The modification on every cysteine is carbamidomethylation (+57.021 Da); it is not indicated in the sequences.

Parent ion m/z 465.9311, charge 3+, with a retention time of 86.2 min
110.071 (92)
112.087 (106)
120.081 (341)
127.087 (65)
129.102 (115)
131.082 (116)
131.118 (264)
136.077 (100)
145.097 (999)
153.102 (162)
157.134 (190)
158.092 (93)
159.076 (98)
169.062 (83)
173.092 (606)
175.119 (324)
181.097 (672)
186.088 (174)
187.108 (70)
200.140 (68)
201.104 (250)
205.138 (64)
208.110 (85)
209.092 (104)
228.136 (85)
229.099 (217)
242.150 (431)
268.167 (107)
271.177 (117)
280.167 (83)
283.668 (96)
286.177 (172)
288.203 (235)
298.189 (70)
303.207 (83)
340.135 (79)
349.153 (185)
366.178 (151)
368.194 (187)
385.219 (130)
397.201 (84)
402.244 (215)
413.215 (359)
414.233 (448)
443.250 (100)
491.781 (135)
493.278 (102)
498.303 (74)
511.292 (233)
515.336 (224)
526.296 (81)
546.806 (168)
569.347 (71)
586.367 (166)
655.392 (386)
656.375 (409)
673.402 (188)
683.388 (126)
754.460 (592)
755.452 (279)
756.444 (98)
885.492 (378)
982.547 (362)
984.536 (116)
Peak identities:
175.119	y(1)+ +R
288.203	y(2)+ +I
402.244	y(3)+ +N
515.336	y(4)+ +L
586.367	y(5)+ +A
655.392	y(6)+ +S(-18.01)
754.460	y(7)+ +V
885.492	y(8)+ +M
443.250	y(8)++
982.547	y(9)+ +P
491.781	y(9)++
173.092	b(2)+ +TA
286.177	b(3)+ +L
414.233	b(4)+ +Q
511.292	b(5)+ +P
158.092	y(1)-NH3+
271.177	y(2)-NH3+
385.219	y(3)-NH3+
498.303	y(4)-NH3+
569.347	y(5)-NH3+
546.806	y(10)-H2O++
268.167	b(3)-H2O+
397.201	b(4)-NH3+
493.278	b(5)-H2O+
145.097	a(2)+
200.140	internal-LN-CO
201.104	internal-PM-CO
228.136	internal-LN
229.099	internal-PM
242.150	internal-LQ
368.194	internal-S(-18.01)ALN
112.087	Imm-R-NH3
Peptide call: TALQPMVS(-18.01)ALNIR
Confidence in the match: fairly confident, 90%
Other candidates: -
Share of listed intensity explained: 60%
Bond coverage: 11 of 12
Species: Homo sapiens
Precursor neutral mass: 1394.771 Da

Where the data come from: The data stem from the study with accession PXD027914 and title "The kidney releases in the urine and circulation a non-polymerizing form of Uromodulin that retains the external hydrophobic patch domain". Species: Homo sapiens. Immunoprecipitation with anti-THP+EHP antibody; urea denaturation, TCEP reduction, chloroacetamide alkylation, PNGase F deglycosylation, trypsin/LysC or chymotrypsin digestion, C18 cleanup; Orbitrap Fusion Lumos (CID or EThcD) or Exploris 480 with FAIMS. Sample conditions: material: urine; method: Orbitrap Exploris 480, FAIMS 3 compensation voltages, 180 min gradient. Digestion protease: trypsin. Fragmentation = HCD.